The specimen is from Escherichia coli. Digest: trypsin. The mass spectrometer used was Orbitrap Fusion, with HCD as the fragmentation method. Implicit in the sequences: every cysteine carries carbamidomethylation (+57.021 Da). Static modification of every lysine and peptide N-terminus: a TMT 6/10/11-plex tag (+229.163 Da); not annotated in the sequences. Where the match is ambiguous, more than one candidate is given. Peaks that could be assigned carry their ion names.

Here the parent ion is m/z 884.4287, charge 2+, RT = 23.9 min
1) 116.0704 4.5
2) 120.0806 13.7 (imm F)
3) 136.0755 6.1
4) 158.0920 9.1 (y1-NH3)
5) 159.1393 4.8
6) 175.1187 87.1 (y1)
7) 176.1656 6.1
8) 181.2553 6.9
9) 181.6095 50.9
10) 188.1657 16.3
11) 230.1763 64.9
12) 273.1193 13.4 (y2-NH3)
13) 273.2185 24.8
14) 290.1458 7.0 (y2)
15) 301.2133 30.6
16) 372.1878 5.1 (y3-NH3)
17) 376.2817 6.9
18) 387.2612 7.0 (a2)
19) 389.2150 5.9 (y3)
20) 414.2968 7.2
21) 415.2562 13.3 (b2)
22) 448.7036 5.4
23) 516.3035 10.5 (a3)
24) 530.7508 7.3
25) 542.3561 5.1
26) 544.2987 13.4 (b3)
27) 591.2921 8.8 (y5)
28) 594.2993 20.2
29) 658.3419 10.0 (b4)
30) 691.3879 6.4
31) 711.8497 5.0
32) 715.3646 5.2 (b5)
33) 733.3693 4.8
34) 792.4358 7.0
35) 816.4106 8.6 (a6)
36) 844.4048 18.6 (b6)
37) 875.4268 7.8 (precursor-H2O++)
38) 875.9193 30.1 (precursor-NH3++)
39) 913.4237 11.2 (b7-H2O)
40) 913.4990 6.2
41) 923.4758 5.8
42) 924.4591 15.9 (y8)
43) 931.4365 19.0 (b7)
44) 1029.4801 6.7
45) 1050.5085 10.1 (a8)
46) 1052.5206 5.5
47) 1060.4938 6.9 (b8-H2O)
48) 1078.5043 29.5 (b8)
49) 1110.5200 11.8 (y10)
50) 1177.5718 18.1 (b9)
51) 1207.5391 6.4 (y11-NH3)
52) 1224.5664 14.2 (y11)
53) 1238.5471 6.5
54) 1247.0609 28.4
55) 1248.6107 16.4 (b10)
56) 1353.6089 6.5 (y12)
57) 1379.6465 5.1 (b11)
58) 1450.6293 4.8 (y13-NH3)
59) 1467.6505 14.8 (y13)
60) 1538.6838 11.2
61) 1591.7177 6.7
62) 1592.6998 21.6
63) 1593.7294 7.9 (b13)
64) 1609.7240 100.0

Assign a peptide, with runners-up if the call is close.
ANENGESFVAMVDR
ID confidence: 0.90

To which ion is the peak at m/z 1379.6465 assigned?
That's b11 at m/z 1379.6465, in other words the first 11 residues (ANENGESFVAM), charge 1+.